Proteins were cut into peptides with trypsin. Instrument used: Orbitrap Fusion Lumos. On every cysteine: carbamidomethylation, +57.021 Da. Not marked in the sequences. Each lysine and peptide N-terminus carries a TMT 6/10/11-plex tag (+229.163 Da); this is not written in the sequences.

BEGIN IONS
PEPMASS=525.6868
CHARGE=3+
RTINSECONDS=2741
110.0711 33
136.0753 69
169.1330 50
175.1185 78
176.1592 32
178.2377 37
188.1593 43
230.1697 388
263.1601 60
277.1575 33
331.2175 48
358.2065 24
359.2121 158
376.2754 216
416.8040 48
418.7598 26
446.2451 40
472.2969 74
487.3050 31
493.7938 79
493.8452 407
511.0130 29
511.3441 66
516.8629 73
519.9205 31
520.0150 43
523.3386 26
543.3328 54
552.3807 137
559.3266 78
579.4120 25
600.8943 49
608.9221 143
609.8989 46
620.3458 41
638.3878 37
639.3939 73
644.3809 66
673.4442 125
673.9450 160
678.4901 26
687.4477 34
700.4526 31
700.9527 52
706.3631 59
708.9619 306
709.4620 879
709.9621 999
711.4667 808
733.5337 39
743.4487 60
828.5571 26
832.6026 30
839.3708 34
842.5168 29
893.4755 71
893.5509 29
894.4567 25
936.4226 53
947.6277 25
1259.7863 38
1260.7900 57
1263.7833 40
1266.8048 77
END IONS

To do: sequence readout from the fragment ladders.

The precursor m/z of 525.6868 at charge 3+ translates to a neutral mass of 1574.039 Da.

y ions, from the C-terminus, starting at water plus a proton (19.018):
y1 376.2754: +357.2576 = K(+229.16)
y2 733.5337: +357.2583 = K(+229.16)
y3 832.6026: +99.0689 = V
How far from the last y ion to MH+? 742.44 = an unresolved gap

b series, read from the N-terminus, starting from a proton (1.007):
b1 359.2121: +358.2048 = E with the terminal +229.16
b2 472.2969: +113.0848 = L/I
b3 543.3328: +71.0359 = A
b4 644.3809: +101.0481 = T
b5 743.4487: +99.0678 = V
b6 842.5168: +99.0681 = V
Subtract the last b ion from the whole peptide (MH+, less water): 714.52 = a mass that would fit K(+229.16) + K(+229.16)

The peptide comes out as EIATVVKK, calculated mass 1574.038 Da. The ladders do not distinguish L from I.

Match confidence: probable
Fragment ions: 376.2754 -> y1; 733.5337 -> y2; 832.6026 -> y3; 416.8040 -> y3^2; 516.8629 -> y5^2; 552.3807 -> y6^2; 608.9221 -> y7^2; 359.2121 -> b1; 472.2969 -> b2; 543.3328 -> b3; 644.3809 -> b4; 743.4487 -> b5; 842.5168 -> b6; 331.2175 -> a1; 520.0150 -> prec-17^3; 230.1697 -> tag ion